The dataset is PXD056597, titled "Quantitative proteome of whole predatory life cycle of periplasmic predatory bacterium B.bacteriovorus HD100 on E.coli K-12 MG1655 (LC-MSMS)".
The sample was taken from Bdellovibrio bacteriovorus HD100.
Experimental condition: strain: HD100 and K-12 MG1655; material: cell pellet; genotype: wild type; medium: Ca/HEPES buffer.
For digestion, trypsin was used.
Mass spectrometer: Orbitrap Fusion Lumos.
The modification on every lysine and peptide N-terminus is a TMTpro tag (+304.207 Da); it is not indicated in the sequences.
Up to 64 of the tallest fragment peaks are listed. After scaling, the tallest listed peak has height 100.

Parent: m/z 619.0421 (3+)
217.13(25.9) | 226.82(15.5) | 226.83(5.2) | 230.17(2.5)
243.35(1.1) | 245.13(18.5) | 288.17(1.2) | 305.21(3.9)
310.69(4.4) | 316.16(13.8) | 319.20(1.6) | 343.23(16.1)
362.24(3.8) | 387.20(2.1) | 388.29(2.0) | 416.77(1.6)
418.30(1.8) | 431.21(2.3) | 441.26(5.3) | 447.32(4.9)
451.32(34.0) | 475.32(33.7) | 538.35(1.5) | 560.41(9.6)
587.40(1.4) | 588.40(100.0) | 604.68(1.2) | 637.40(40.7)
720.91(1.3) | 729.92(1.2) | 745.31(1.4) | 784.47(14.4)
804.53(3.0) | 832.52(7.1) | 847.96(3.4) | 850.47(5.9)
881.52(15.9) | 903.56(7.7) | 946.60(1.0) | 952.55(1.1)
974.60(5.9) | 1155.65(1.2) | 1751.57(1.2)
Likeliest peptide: GLIPFAAPFWK - high, 99%
PTMs: only the fixed ones | Formula: C81[13C]14H141N15[15N]4O18 | Bond coverage: 9 of 10 | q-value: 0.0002 | Protein match: Amine oxidase, flavin-containing (Bd2540, Q6MK71) | Position in protein: 356-366 | Protein's organism: Bdellovibrio bacteriovorus | Precursor neutral mass: 1854.104 Da
Ion assignments: 451.32 -> y1 | 637.40 -> y2 | 319.20 -> y2^2 | 784.47 -> y3 | 881.52 -> y4 | 441.26 -> y4^2 | 952.55 -> y5 | 362.24 -> b1 | 475.32 -> b2 | 588.40 -> b3 | 832.52 -> b5 | 903.56 -> b6 | 974.60 -> b7 | 310.69 -> y2-17^2 | 447.32 -> a2 | 560.41 -> a3 | 804.53 -> a5 | 946.60 -> a7 | 217.13 -> int(PF-28) | 245.13 -> int(PF) | 316.16 -> int(PFA) | 387.20 -> int(PFAA) | 431.21 -> int(PFW) | 305.21 -> cleaved tag